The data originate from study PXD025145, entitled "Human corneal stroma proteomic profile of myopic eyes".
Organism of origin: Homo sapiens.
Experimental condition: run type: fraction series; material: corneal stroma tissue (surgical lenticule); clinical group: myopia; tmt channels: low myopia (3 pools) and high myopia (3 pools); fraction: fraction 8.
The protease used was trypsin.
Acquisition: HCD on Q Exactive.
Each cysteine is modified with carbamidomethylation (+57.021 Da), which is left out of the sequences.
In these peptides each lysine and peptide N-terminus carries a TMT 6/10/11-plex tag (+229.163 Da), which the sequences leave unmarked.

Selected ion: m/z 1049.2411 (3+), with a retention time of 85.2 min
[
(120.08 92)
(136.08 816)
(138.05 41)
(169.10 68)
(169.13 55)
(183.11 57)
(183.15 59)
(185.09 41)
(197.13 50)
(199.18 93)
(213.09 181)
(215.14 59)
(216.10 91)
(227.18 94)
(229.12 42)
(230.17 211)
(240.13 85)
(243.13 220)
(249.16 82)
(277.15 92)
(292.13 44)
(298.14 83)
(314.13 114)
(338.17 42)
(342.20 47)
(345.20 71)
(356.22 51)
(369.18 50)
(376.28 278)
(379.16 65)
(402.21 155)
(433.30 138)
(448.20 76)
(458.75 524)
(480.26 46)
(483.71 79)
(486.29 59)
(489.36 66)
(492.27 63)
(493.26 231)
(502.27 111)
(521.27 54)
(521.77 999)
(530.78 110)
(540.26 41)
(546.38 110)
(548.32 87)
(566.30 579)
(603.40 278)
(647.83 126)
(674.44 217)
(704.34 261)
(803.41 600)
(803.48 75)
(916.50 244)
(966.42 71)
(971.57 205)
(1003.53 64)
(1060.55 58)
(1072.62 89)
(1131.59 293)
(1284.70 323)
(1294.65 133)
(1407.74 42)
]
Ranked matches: {"DFPDVISGAYIIEVIPDTPAEAGGLK": 0.99}
Modifications: only the fixed ones; Formula: C139[13C]8H231N29[15N]2O44; Calculated monoisotopic mass: 3144.7000 Da; Precursor mass error: +0.5 ppm; Backbone bonds with an ion: 19 of 25; Source protein: Serine protease HTRA1 (HTRA1, Q92743); Organism: Homo sapiens; Measured neutral mass: 3144.701 Da; Order not shown by the fragments: P3-D4, I12-I15, P16-D17, P19-A20
Annotation:
m/z 120.08: imm(F)
m/z 136.08: imm(Y)
m/z 169.10: PA internal
m/z 185.09: PD-CO internal
m/z 199.18: II-CO internal
m/z 213.09: PD internal
m/z 215.14: IE-CO internal
m/z 216.10: SGA internal
m/z 227.18: II internal
m/z 229.12: EV internal
m/z 230.17: tag ion
m/z 243.13: IE internal
m/z 249.16: YI-CO internal
m/z 277.15: YI internal
m/z 292.13: GAY internal
m/z 298.14: PAE internal
m/z 314.13: PDT internal
m/z 342.20: IEV internal
m/z 345.20: b1
m/z 356.22: IIE internal
m/z 369.18: PAEA internal
m/z 376.28: y1
m/z 379.16: SGAY internal
m/z 486.29: y8^2
m/z 489.36: y2
m/z 492.27: b2
m/z 546.38: y3
m/z 603.40: y4
m/z 674.44: y5
m/z 704.34: b4
m/z 803.41: b5
m/z 803.48: y6
m/z 916.50: b6
m/z 971.57: y8
m/z 1003.53: b7
m/z 1060.55: b8
m/z 1072.62: y9
m/z 1131.59: b9
m/z 1284.70: y11
m/z 1294.65: b10
m/z 1407.74: b11